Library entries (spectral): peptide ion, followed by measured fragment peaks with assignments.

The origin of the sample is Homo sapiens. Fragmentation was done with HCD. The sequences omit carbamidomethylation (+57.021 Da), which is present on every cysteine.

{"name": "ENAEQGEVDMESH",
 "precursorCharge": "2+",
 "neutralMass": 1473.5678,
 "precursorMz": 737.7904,
 "peakList": [[100.516, 5], [102.055, 31, "a1"], [110.071, 8, "imm. H"], [129.102, 10], [137.116, 7], [144.400, 5], [156.076, 22, "y1"], [186.087, 7, "NA internal"], [199.071, 8], [201.086, 21, "AE internal"], [213.939, 6], [226.082, 30, "b2-H2O"], [240.097, 6, "EQ-H2O internal"], [243.108, 23, "y2"], [244.092, 41, "b2"], [258.108, 7, "EQ internal"], [269.123, 24], [277.238, 5], [280.783, 5], [297.119, 57, "b3-H2O"], [298.102, 7, "b3-NH3"], [315.129, 43, "b3"], [372.150, 21, "y3"], [381.138, 13], [409.134, 11], [426.160, 30, "b4-H2O"], [429.632, 6], [443.185, 6, "NAEQ internal"], [444.171, 9, "b4"], [468.676, 6], [482.767, 5], [503.191, 22, "y4"], [516.206, 7, "y9^2"], [567.819, 7], [572.219, 6, "y10-NH3^2"], [613.039, 6], [618.217, 37, "y5"], [631.953, 6], [633.526, 7], [638.200, 9], [706.333, 7], [717.288, 42, "y6"], [766.859, 6], [846.324, 10, "y7"], [883.586, 7], [903.349, 100, "y8"], [1014.382, 44, "y9-NH3"], [1031.404, 34, "y9"], [1160.446, 26, "y10"], [1231.476, 22, "y11"], [1519.465, 7]]}
Reliability: 0.99

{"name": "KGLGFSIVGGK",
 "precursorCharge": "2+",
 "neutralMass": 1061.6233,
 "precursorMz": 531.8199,
 "peakList": [[110.072, 3], [120.081, 20, "imm. F"], [129.103, 100, "y1-H2O"], [130.087, 22, "y1-NH3"], [141.103, 4], [147.113, 25, "y1"], [168.114, 3, "b2-H2O"], [169.098, 10, "b2-NH3"], [173.129, 39, "SI-CO internal"], [175.120, 8], [180.102, 20], [183.113, 8, "SI-H2O internal"], [186.124, 19, "b2"], [197.165, 4], [199.181, 9], [201.124, 22, "SI internal"], [204.135, 17, "y2"], [228.135, 3, "GLG internal"], [229.119, 6], [246.182, 10], [247.144, 3], [258.146, 3], [261.129, 5], [261.156, 60, "y3"], [274.119, 3, "GFS-H2O internal"], [281.199, 8, "b3-H2O"], [282.183, 8, "b3-NH3"], [292.128, 3, "GFS internal"], [299.209, 4, "b3"], [339.203, 4, "b4-NH3"], [347.208, 6], [356.232, 3, "b4"], [360.225, 39, "y4"], [387.202, 3], [410.239, 6], [432.829, 3], [450.838, 3], [473.311, 3, "y5"], [475.301, 3, "a5"], [486.286, 10], [490.250, 4], [503.300, 3, "b5"], [509.311, 9], [514.293, 3], [515.302, 4], [522.812, 8, "prec-H2O^2"], [523.310, 15, "prec-NH3^2"], [557.317, 7], [560.345, 16, "y6"], [561.341, 3], [589.322, 7], [656.376, 3], [676.428, 2], [685.404, 7, "b7-H2O"], [703.416, 17, "b7"], [707.417, 12, "y7"], [736.390, 10], [764.432, 48, "y8"], [802.477, 18, "b8"], [834.435, 3], [835.436, 5], [877.519, 21, "y9"], [916.522, 3, "b10"], [934.541, 68, "y10"]]}
Reliability: 0.99